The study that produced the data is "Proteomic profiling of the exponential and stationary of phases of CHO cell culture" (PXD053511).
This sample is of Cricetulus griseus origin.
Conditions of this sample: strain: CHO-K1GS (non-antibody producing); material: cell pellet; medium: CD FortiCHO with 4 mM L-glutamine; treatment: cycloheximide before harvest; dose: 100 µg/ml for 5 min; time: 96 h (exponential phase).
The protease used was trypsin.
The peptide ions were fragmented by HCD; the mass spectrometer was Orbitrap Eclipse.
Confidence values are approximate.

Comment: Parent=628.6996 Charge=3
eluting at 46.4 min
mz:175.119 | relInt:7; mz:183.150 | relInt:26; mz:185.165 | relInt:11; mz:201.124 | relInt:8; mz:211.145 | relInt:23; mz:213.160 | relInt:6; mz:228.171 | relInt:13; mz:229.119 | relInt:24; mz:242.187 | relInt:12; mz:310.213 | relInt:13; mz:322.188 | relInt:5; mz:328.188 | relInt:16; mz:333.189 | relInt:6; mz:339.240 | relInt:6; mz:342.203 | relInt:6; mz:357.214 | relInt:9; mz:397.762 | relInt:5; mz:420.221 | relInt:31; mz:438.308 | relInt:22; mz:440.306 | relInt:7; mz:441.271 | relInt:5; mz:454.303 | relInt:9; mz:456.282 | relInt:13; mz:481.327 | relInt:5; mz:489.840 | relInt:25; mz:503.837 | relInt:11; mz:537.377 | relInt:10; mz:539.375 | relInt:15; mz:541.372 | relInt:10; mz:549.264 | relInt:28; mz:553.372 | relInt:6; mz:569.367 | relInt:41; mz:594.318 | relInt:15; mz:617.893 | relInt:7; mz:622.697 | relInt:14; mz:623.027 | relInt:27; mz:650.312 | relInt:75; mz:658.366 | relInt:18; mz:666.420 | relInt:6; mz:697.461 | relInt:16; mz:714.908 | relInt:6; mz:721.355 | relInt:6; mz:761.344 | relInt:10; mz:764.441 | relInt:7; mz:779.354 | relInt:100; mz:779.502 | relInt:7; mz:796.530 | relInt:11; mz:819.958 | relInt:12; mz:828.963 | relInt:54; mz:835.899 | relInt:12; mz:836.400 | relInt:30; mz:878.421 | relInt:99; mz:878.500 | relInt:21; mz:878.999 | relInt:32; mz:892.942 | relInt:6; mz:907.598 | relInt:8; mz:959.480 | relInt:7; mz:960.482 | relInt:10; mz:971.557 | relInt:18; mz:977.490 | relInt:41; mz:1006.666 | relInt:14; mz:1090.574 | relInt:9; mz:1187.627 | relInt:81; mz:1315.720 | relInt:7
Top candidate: KVEVIKPLVVETESASR, high, 99%
Modified residues: none
Calculated monoisotopic mass: 1883.0728 Da
Mass error: +2.2 ppm
Bond coverage: 15 of 16
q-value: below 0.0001
Order not fixed by the main ion series: A15-S16
Assigned peaks: y1+ 175.119 | internal-VI-CO 185.165 | internal-VE-CO 201.124 | b2-NH3+ 211.145 | internal-VI 213.160 | b2+ 228.171 | internal-VE 229.119 | internal-IK 242.187 | internal-PLV 310.213 | internal-VEV 328.188 | y3+ 333.189 | internal-IKP 339.240 | internal-EVI 342.203 | b3+ 357.214 | b7++ 397.762 | y4+ 420.221 | internal-VIKP 438.308 | internal-VEVI 441.271 | b8++ 454.303 | b4+ 456.282 | b9++ 503.837 | a5+ 541.372 | y5+ 549.264 | b10++ 553.372 | b5+ 569.367 | y11++ 594.318 | b11++ 617.893 | p-H2O+++ 622.697 | p-NH3+++ 623.027 | y6+ 650.312 | y12++ 658.366 | b6+ 697.461 | y13++ 714.908 | y7-H2O+ 761.344 | y14++ 764.441 | y7+ 779.354 | y15-H2O++ 819.958 | y15++ 828.963 | y8+ 878.421 | y16++ 878.500 | y16++ 13C 878.999 | b8+ 907.598 | y9-H2O+ 959.480 | y9+ 977.490 | b9+ 1006.666 | y10+ 1090.574 | y11+ 1187.627 | y12+ 1315.720